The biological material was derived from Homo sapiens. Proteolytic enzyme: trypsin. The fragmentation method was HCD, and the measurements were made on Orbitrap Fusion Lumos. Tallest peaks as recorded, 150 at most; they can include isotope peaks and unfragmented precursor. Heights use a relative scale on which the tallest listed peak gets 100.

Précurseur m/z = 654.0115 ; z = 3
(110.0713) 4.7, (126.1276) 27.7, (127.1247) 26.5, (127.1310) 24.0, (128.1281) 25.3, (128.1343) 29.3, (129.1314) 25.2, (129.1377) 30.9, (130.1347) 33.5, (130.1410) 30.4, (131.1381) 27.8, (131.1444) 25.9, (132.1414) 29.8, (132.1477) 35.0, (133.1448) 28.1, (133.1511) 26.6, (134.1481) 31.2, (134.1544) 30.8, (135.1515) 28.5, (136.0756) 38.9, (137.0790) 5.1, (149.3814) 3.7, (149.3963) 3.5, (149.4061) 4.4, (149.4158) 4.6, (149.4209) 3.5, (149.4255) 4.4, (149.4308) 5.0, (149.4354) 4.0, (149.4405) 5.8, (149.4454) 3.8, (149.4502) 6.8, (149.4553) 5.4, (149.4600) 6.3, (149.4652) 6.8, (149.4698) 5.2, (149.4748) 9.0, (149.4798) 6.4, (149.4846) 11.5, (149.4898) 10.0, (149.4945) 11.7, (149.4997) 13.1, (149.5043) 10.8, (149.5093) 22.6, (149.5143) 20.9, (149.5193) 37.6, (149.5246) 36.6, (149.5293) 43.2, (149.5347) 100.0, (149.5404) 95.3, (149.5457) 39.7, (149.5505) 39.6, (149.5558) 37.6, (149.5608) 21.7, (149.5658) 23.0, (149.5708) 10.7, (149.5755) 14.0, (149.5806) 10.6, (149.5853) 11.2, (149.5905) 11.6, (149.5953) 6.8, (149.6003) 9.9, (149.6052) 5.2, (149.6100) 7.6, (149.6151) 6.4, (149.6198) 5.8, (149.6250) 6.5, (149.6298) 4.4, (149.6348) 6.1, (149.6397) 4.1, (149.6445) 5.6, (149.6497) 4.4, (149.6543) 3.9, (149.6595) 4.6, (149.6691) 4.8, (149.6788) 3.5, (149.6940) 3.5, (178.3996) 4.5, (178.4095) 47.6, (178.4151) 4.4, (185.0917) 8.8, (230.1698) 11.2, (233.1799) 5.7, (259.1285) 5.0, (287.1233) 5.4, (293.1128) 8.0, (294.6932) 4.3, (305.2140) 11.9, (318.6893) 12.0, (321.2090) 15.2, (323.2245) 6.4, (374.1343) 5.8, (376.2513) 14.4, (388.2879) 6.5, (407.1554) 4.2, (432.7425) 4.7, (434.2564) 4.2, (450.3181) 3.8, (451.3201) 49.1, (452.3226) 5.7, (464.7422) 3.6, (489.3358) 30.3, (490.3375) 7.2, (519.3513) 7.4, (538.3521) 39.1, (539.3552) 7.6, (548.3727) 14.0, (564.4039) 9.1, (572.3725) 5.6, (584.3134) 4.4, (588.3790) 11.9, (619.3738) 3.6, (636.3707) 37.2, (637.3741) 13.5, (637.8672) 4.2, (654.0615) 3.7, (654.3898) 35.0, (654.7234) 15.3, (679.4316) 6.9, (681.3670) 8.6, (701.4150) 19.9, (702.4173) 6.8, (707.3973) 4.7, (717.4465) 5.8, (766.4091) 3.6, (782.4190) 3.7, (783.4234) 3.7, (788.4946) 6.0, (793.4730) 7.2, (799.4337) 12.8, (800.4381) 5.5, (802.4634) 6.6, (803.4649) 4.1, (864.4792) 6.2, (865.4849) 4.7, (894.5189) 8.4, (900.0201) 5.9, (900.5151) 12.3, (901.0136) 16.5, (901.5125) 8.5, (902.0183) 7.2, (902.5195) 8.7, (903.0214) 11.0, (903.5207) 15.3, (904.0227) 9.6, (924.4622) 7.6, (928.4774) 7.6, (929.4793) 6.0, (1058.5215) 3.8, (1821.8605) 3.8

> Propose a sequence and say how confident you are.
1. [TMTpro]-AIM[Oxidation]YEETTYSK[TMTpro]	confident, 99%

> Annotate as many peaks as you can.
reporter at 126.1276, reporter at 127.1247, reporter at 127.1310, reporter at 128.1281, reporter at 128.1343, reporter at 129.1314, reporter at 129.1377, reporter at 130.1347, reporter at 130.1410, reporter at 131.1381, reporter at 131.1444, reporter at 132.1414, reporter at 132.1477, reporter at 133.1448, reporter at 133.1511, reporter at 134.1481, reporter at 134.1544, reporter at 135.1515, imm Y at 136.0756, imm Y 13C at 137.0790, whole tag at 305.2140, b1 at 376.2513, y1 at 451.3201, y1 13C at 452.3226, b2 at 489.3358, b2 13C at 490.3375, y2 at 538.3521, y2 13C at 539.3552, b3-CH4SO at 572.3725, b3 at 636.3707, b3 13C at 637.3741, y3 at 701.4150, y3 13C at 702.4173, b4 at 799.4337, b4 13C at 800.4381, y4 at 802.4634, y4 13C at 803.4649, b5-CH4SO at 864.4792, b5-CH4SO 13C at 865.4849, b5 at 928.4774, b5 13C at 929.4793

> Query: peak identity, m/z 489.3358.
That's b2 at m/z 489.3358, in other words the first 2 residues (AI), charge 1+.

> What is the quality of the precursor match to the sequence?
The m/z calculates to 654.0125, so the error is -1.5 ppm.

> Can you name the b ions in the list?
b1, b2, b3, b4 and b5.

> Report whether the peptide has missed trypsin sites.
None.